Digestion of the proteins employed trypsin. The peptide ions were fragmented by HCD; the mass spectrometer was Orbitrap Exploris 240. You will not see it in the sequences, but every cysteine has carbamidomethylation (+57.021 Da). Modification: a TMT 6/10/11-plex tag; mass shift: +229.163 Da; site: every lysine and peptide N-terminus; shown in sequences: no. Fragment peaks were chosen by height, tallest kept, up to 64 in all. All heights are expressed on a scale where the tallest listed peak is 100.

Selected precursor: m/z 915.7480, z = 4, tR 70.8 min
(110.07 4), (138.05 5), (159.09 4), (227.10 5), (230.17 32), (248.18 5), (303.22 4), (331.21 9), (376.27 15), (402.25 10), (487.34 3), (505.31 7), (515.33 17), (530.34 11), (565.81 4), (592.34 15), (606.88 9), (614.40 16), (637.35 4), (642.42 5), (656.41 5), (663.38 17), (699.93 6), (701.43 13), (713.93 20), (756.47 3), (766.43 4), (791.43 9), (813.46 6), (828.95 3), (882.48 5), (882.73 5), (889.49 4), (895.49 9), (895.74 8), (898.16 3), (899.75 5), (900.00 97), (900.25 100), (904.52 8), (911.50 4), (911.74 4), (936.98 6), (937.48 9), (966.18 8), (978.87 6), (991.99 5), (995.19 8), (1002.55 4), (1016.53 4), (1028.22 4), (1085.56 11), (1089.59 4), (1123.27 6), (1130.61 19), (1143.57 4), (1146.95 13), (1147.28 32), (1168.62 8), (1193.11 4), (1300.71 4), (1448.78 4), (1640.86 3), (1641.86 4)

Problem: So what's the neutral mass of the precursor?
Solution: Applying (m/z − 1.00728) × 4 yields 3658.963 Da.

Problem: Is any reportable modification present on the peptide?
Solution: Yes. Mods: oxidation on M12.

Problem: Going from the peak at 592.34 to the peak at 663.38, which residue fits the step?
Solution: The step is 71.04; alanine (A) has residue mass 71.04 and matches it.

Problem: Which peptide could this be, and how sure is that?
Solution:
  TALVSPGKVDLM(ox)TSERAEGIPELQASEK | high

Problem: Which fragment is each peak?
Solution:
- y1 +K, 376.27
- y2 +E, 505.31
- y3 +S, 592.34
- y4 +A, 663.38
- y5 +Q, 791.43
- y6 +L, 904.52
- y8 +PE, 1130.61
- y8²⁺, 565.81
- y10 +GI, 1300.71
- y13²⁺ +RAE, 828.95
- y15²⁺ +SE, 936.98
- b1 +T, 331.21
- b2 +A, 402.25
- b3 +L, 515.33
- b4 +V, 614.40
- b5 +S, 701.43
- b8²⁺ +PGK, 606.88
- b9²⁺ +V, 656.41
- b10²⁺ +D, 713.93
- b15²⁺, 1002.55
- y7-NH3, 1016.53
- a1, 303.22
- a3, 487.34
- prec-CH4SO⁴⁺, 899.75
- prec-NH3⁴⁺, 911.50
- intact tag, 230.17
- prec-NH3⁴⁺ 13C, 911.74
- y15²⁺ 13C, 937.48

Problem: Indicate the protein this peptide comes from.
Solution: G protein-regulated inducer of neurite outgrowth 1 (Gprin1, Q3UNH4), residues 515 to 542.

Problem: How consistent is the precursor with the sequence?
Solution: That is an error of -11.8 ppm, since the calculated m/z is 915.7588.

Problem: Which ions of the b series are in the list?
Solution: b1, b2, b3, b4, b5, b8, b9, b10 and b15.

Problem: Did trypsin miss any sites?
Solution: Number missed: 2, directly after K8 and R16.